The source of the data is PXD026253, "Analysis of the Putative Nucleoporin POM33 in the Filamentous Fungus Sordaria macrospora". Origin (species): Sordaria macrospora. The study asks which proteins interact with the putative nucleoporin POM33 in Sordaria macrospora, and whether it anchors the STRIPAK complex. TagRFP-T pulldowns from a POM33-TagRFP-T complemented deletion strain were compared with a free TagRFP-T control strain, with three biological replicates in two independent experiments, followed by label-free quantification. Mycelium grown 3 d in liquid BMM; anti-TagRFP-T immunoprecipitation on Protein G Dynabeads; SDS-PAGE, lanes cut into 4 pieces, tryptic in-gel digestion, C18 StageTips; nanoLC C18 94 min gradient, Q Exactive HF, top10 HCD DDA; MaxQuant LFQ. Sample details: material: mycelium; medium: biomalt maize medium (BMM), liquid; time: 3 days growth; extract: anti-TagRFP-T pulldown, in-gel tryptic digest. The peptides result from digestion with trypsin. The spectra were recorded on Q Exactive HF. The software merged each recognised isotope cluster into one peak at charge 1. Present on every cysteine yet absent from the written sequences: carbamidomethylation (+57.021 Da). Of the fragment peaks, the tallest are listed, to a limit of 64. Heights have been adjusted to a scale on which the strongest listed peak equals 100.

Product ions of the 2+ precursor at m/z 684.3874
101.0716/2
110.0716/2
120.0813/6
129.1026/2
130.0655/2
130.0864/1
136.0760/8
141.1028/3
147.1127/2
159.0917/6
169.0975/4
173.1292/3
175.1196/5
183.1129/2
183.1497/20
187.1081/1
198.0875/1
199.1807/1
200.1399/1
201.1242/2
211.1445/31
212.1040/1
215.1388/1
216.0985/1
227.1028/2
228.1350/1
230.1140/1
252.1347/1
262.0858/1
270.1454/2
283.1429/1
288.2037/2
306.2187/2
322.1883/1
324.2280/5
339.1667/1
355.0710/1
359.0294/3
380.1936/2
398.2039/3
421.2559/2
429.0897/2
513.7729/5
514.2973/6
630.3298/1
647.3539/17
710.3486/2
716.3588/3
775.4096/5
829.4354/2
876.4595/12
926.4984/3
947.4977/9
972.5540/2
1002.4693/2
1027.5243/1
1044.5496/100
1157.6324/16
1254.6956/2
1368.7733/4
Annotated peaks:
- 175.1196: y1
- 322.1883: y2
- 421.2559: y3
- 647.3539: y5
- 775.4096: y6
- 876.4595: y7
- 947.4977: y8
- 1044.5496: y9
- 1157.6324: y10
- 1254.6956: y11
- 211.1445: b2
- 324.2280: b3
- 630.3298: y5-NH3
- 1027.5243: y9-NH3
- 513.7729: y9-H2O^2+
- 306.2187: b3-H2O
- 183.1497: a2
- 141.1028: int(PA-CO)
- 169.0975: int(PA)
- 212.1040: int(TQ-H2O)
- 227.1028: int(PE)
- 230.1140: int(TQ)
- 252.1347: int(PAT-H2O)
- 270.1454: int(PAT)
- 398.2039: int(PATQ)
- 101.0716: Imm-Q
- 120.0813: Imm-F
Peptide: LPLPATQPEVFR (confidence 99%)
Mods: none; Calculated mass: 1366.7609 Da; Precursor error: -0.5 ppm; Matched intensity: 78%; Backbone bonds with an ion: 10 of 11; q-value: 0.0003; Measured neutral mass: 1366.760 Da; Residues whose order the peaks leave open: P8-E9